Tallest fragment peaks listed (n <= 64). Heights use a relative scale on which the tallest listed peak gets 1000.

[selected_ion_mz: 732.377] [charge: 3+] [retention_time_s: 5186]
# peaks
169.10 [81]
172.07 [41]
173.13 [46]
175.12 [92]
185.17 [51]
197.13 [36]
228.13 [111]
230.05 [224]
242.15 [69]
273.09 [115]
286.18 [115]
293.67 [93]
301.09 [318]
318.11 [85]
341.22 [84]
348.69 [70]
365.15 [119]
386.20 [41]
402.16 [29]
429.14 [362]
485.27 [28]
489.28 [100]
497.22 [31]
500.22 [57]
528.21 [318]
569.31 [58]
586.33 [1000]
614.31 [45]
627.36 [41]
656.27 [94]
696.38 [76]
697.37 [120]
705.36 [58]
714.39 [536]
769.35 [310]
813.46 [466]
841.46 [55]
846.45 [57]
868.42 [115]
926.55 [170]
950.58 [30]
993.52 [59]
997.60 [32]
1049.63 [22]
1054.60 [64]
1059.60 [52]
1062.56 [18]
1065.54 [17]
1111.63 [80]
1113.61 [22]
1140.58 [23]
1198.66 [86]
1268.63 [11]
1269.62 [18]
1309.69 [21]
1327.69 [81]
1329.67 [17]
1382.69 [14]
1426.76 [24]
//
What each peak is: 286.18 [y3] | 993.52 [b8] | 846.45 [b7] | 485.27 [y5] | 1140.58 [b9] | 1382.69 [b11]
Assignment: IRENVSFFFQNITNQAPAV
Reliability: good, 90%
Competing matches: none close
Formula: C100H151N27O29
Monoisotopic mass: 2194.1171 Da
Explained intensity: 4%
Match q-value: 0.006
Measured neutral mass: 2194.109 Da

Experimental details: Taxonomy: Mus musculus. Recorded for this sample: material: nuclear extract; extract: GFP-trap immunoprecipitate. Proteins were cut into peptides with trypsin. Instrument: Q Exactive HF-X, HCD.